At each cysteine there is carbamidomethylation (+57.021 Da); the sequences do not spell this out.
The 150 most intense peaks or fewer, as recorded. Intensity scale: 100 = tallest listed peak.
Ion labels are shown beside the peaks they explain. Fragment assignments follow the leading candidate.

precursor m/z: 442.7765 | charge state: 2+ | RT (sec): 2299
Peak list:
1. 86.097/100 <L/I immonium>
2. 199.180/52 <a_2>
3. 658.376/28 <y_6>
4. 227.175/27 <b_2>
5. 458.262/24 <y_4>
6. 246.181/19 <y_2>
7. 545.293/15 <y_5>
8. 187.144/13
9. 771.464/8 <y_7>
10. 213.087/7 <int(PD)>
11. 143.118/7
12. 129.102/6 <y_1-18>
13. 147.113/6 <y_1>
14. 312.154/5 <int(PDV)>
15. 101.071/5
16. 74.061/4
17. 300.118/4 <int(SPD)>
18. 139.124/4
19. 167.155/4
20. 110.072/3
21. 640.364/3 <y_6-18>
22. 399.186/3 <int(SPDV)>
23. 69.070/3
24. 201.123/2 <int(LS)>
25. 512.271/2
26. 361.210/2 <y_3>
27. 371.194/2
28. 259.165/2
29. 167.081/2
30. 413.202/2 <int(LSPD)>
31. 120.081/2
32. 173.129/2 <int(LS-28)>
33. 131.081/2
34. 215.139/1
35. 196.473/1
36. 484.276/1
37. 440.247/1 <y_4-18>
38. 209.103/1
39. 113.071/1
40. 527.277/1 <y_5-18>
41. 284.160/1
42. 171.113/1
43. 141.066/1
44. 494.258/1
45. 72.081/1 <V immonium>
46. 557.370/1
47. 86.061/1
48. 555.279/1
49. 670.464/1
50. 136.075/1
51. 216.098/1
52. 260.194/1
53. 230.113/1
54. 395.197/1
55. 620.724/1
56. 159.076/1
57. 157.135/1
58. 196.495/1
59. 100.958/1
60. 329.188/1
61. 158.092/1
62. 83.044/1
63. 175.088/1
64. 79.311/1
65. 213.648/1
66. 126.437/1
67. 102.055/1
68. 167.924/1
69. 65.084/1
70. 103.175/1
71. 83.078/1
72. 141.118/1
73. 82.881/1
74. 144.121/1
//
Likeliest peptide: ILLSPDVK
Assignment confidence: very strong
PTMs: none
Molecular formula: C41H73N9O12
Monoisotopic mass: 883.5379 Da
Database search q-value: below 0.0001
Source protein: Target of rapamycin complex subunit LST8 (SMACR_05602, A0A8S8ZIG7)
Location: 213-220
Precursor neutral mass: 883.538 Da
Order not fixed by the main ion series: none

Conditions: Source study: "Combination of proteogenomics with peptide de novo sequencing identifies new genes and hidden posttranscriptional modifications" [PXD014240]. Species of origin: Sordaria macrospora. Mycelium ground in liquid nitrogen, buffer extraction, ethanol precipitation, trypsin or GluC digestion; fractionated peptides on Ultimate 3000 nanoLC with Q Exactive HF, or unfractionated on Orbitrap Fusion Lumos for label-free quantification and PRM; PEAKS searches. Protein digestion was performed with trypsin.